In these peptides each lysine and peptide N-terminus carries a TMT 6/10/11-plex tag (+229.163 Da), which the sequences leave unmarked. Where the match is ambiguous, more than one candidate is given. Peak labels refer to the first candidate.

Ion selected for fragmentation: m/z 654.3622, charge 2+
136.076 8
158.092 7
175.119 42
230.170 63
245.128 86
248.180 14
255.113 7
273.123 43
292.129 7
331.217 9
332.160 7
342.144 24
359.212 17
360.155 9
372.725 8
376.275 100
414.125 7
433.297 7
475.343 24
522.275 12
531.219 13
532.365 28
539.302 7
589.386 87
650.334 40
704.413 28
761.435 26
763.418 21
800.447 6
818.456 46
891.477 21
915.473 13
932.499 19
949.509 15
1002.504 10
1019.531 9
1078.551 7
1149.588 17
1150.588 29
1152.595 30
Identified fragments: 136.076 -> imm. Y; 158.092 -> y1-NH3; 175.119 -> y1; 230.170 -> cleaved tag; 331.217 -> a1; 359.212 -> b1; 522.275 -> b2; 650.334 -> b3; 763.418 -> b4; 891.477 -> b5; 949.509 -> y7
Ranked matches:
1. EYQLQLER	0.98
Precursor mass error: +1.1 ppm
From protein: Glutactin (Glt, P33438)
Species: Drosophila melanogaster

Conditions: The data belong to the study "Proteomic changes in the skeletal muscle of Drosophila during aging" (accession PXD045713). Taxonomy: Drosophila melanogaster. Experimental condition: run type: fraction series; strain: w1118; material: thorax (skeletal muscle), male; mixed conditions: age 1 week and 8 weeks; fraction: 8. Protease used: trypsin. Acquisition: HCD on Orbitrap Fusion.